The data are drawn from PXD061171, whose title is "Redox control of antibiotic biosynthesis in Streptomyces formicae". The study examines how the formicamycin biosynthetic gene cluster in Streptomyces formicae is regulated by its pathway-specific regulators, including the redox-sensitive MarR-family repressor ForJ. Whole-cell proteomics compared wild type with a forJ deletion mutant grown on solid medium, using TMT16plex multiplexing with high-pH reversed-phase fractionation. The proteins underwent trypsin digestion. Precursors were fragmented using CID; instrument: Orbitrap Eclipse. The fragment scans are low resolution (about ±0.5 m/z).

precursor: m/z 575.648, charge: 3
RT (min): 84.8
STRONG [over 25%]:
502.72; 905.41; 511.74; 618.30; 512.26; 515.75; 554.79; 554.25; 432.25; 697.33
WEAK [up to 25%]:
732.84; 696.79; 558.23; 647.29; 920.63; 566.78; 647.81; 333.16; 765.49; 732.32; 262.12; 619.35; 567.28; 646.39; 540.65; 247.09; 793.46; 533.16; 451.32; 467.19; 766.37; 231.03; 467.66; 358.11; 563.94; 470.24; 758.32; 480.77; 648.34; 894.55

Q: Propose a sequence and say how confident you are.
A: (tmtpro)-EVLGEQFWVASR
Probability: 0.99

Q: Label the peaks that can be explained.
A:
262.12,y2
333.16,y3
432.25,y4
480.77,b6^2+
502.72,y8-H2O^2+
511.74,y8^2+
533.16,b2
554.79,b7^2+
618.30,y5
619.35,y5 isotope
646.39,b3 or y11^2+
647.29,b8^2+
697.33,b9^2+
732.84,b10^2+
765.49,y6

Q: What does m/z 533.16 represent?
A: The peak at m/z 533.16 comes from b2, that is, the first 2 residues (EV), charge 1+.

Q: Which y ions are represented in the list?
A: y2, y3, y4, y5, y6 and y8.